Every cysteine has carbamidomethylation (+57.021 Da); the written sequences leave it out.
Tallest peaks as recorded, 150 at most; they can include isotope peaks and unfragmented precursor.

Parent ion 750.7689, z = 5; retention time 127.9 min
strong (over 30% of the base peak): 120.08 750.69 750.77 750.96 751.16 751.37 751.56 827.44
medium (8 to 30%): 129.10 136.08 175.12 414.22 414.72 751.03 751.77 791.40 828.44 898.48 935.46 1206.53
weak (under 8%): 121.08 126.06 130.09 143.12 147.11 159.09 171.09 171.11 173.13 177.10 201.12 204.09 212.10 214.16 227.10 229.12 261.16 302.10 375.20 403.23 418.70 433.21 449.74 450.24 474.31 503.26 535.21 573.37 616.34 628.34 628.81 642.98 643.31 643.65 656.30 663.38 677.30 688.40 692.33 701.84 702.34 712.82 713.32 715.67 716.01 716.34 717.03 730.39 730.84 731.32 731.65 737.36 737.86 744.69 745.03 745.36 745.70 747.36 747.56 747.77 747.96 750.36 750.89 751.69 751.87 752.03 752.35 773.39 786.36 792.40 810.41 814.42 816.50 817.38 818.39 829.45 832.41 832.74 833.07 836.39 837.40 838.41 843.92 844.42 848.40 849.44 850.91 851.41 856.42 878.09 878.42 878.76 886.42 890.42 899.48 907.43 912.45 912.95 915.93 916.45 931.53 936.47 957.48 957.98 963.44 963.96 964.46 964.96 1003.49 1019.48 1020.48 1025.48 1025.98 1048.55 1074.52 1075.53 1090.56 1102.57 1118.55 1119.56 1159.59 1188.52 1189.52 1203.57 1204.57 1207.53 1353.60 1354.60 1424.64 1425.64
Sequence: RSEPGEISYVHFAVNHPEFSEENYDKDVSIVR (0.99)
PTMs: none
Chemical formula: C166H245N45O55
Precursor mass error: +8.6 ppm
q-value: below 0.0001
From protein: Trypsin-like protease (100101175, Q1HPT9)
Residues: 88-119
Measured neutral mass: 3748.808 Da
Explained peaks: imm(F) 120.08 | imm(F) isotope 121.08 | imm(Y) 136.08 | y1 175.12 | y4 474.31 | y5 573.37 | y16^3+ 642.98 | y16^3+ isotope 643.31 | y16^3+ 2nd isotope 643.65 | b6 656.30 | y6 688.40 | b12^2+ 701.84 | b12^2+ isotope 702.34 | b13^2+ 737.36 | b13^2+ isotope 737.86 | p-17^5+ 747.36 | p^5+ 750.77 | p^5+ isotope 750.96 | p^5+ 2nd isotope 751.16 | p^5+ 3rd isotope 751.37 | y7 816.50 | y21^3+ 832.41 | y21^3+ isotope 832.74 | y21^3+ 2nd isotope 833.07 | b15^2+ 843.92 | b15^2+ isotope 844.42 | y14^2+ 850.91 | y14^2+ isotope 851.41 | b8 856.42 | y22^3+ 878.09 | y22^3+ isotope 878.42 | y22^3+ 2nd isotope 878.76 | b16^2+ 912.45 | b16^2+ isotope 912.95 | y8 931.53 | y16^2+ 963.96 | y16^2+ isotope 964.46 | y16^2+ 2nd isotope 964.96 | b9 1019.48 | b9 isotope 1020.48 | a10 1090.56 | b10 1118.55 | b10 isotope 1119.56
Probable co-eluting peptide: FGLDSTAVGDEGGFAPNIQNNK (3+, m/z 751.03): y1 147.11 | y2 261.16 | y3 375.20 | b4 433.21 | y4 503.26 | y5 616.34 | b7 692.33 | y6 730.39 | b8 791.40 | y7 827.44 | y8 898.48 | b10 963.44 | y10 1102.57 | y11 1159.59 | b13 1206.53 | b14 1353.60 | b15 1424.64

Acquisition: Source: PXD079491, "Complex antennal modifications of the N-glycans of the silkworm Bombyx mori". Origin (species): Bombyx mori. Experimental condition: extract: HILIC glycopeptide enrichment, trypsin in-solution digest. The digesting enzyme was trypsin. MS/MS on Q Exactive HF, fragmentation by HCD.